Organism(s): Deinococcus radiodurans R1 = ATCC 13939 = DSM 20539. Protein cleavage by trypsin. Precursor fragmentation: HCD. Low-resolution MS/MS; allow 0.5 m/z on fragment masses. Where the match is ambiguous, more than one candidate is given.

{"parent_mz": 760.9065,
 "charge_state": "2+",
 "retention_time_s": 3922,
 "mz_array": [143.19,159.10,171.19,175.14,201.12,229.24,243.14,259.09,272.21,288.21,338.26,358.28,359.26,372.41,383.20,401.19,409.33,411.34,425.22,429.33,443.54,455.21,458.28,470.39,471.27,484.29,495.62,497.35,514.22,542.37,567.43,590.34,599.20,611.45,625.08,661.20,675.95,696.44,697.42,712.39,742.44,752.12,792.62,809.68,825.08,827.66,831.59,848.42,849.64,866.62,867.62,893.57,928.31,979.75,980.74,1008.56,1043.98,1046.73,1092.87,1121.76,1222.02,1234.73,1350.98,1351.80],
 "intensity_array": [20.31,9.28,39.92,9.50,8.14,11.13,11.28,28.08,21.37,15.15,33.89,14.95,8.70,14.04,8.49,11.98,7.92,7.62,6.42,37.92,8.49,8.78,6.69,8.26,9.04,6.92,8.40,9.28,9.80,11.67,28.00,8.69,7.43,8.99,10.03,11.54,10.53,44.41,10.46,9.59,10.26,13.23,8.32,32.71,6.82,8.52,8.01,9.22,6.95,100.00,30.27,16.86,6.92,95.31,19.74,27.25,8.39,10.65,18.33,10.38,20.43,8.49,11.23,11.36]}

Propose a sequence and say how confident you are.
{"AVEELLGLEGTHPR": "99%"}

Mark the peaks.
m/z 175.14: y1
m/z 409.33: y3
m/z 567.43: y5
m/z 696.44: y6
m/z 809.68: y7
m/z 866.62: y8
m/z 979.75: y9
m/z 1092.87: y10
m/z 1222.02: y11
m/z 611.45: y11(2+)
m/z 1350.98: y12
m/z 675.95: y12(2+)
m/z 171.19: b2
m/z 429.33: b4
m/z 542.37: b5
m/z 712.39: b7
m/z 792.62: y7-NH3
m/z 411.34: b4-H2O
m/z 143.19: a2
m/z 401.19: a4
m/z 272.21: y2 or a3
m/z 752.12: precursor-H2O(2+)
m/z 697.42: y6 iso1
m/z 867.62: y8 iso1
m/z 980.74: y9 iso1
m/z 1351.80: y12 iso1